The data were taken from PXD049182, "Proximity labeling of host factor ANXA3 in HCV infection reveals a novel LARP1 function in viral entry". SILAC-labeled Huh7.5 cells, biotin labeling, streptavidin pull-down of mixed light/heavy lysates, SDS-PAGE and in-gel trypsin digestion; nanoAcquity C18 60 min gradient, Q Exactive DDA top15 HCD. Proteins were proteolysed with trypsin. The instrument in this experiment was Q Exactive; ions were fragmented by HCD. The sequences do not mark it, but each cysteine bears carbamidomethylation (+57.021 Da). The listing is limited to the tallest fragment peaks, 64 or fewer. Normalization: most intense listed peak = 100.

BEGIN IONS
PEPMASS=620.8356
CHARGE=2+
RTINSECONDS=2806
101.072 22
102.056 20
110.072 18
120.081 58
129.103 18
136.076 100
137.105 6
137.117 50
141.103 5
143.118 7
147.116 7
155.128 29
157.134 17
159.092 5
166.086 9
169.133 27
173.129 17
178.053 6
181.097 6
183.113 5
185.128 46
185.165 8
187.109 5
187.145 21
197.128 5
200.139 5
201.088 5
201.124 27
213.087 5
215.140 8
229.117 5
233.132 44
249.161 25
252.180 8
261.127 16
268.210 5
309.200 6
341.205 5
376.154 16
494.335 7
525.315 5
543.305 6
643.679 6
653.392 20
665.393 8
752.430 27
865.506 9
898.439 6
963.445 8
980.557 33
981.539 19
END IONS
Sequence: M[+15.9949]IDLSGNPVLR[+10.0083]
ID confidence: 0.99
Modifications: oxidation on M1 and a heavy SILAC label on R11
Formula: C46[13C]6H91N11[15N]4O17S
Matched intensity: 25%
Backbone bonds with an ion: 6 of 10
Observed mass: 1239.657 Da
Stretches of unproven order: M1-I2, G6-N7, P8-L10
Ion assignments: 185.128 [y1], 494.335 [y4], 665.393 [y6], 752.430 [y7], 865.506 [y8], 980.557 [y9], 261.127 [b2], 376.154 [b3], 197.128 [b2-CH4SO], 233.132 [a2]